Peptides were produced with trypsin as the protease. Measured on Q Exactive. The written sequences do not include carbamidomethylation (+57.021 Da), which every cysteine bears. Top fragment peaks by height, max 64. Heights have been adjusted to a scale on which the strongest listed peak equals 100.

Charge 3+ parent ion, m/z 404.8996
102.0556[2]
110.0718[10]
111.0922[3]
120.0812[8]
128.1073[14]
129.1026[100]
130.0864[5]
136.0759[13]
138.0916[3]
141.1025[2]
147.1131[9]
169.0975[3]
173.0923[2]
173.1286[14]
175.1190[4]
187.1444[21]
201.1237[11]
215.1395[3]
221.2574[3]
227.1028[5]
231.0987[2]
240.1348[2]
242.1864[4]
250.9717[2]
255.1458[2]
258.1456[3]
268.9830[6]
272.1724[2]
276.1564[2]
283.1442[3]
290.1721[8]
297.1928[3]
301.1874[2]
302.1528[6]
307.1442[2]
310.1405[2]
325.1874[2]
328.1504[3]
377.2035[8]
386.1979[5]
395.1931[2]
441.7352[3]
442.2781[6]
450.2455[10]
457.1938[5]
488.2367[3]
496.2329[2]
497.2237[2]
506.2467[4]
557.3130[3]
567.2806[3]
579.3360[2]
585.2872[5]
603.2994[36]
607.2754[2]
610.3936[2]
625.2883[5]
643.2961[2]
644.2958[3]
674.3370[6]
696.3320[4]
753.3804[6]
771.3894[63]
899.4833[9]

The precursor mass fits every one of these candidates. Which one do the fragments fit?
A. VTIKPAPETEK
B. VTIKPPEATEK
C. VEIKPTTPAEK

Final answer: A, VTIKPAPETEK.

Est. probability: 99%
Interpreted peaks:
147.1131 y1
276.1564 y2
377.2035 y3
506.2467 y4
603.2994 y5
302.1528 y5^2
674.3370 y6
771.3894 y7
386.1979 y7^2
899.4833 y8
450.2455 y8^2
557.3130 y10^2
201.1237 b2
610.3936 b6
129.1026 y1-H2O
130.0864 y1-NH3
258.1456 y2-H2O
488.2367 y4-H2O
585.2872 y5-H2O
753.3804 y7-H2O
441.7352 y8-NH3^2
173.1286 a2
141.1025 internal PA-CO
169.0975 internal PA
187.1444 internal TI-CO
215.1395 internal TI
227.1028 internal PE
231.0987 internal ET
242.1864 internal IK
297.1928 internal KPA
310.1405 internal PET-H2O
328.1504 internal PET
395.1931 internal PAPE
457.1938 internal PETE
625.2883 internal PAPETE
102.0556 imm E